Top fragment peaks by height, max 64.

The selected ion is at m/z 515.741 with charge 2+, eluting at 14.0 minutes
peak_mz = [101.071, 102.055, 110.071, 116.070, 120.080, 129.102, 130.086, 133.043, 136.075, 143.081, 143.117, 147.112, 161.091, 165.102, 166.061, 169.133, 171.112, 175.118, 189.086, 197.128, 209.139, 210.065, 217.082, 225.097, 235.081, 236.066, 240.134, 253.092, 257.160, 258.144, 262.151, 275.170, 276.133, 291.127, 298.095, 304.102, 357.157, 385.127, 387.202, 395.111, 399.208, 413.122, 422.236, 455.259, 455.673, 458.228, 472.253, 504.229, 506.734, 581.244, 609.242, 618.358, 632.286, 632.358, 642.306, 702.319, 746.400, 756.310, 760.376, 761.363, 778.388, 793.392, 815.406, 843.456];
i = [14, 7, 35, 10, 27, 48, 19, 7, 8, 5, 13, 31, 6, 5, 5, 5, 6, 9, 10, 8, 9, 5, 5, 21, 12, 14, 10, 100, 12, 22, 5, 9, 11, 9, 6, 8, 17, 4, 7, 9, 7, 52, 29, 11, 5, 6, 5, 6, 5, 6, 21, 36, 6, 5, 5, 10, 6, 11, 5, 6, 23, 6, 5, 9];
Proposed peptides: {"N(deam)HC(cam)PVFQK": 0.99}
Mods: deamidation on N1 and carbamidomethylation on C3; Elemental formula: C45H67N13O13S; Bonds covered: 6 of 7; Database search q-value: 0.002; Measured neutral mass: 1029.467 Da; Residues the ladder does not order: P4-V5
Fragment assignments: y1 147.11, y2 275.17, y3 422.24, y5 618.36, y6 778.39, y7^2+ 458.23, b2 253.09, b3 413.12, b5 609.24, b6 756.31, y1-H2O 129.10, y1-NH3 130.09, y2-H2O 257.16, y2-NH3 258.14, y6-NH3 761.36, b2-H2O 235.08, b2-NH3 236.07, b3-H2O 395.11, a2 225.10, a3 385.13, a5 581.24, prec-H2O^2+ 506.73, PV-CO internal 169.13, PV internal 197.13, FQ internal 276.13, HC(cam) internal 298.10, C(cam)PV internal 357.16, PVFQ internal 472.25, C(cam)PVF internal 504.23, immonium Q 101.07, immonium H 110.07, immonium F 120.08, immonium C(cam) 133.04

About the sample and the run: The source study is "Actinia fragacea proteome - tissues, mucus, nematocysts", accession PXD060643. Species sampled: Actinia fragacea. Sample conditions: extract: SDT buffer protein extract, trypsin digest. Cleavage enzyme: trypsin. Instrument: Q Exactive HF, HCD.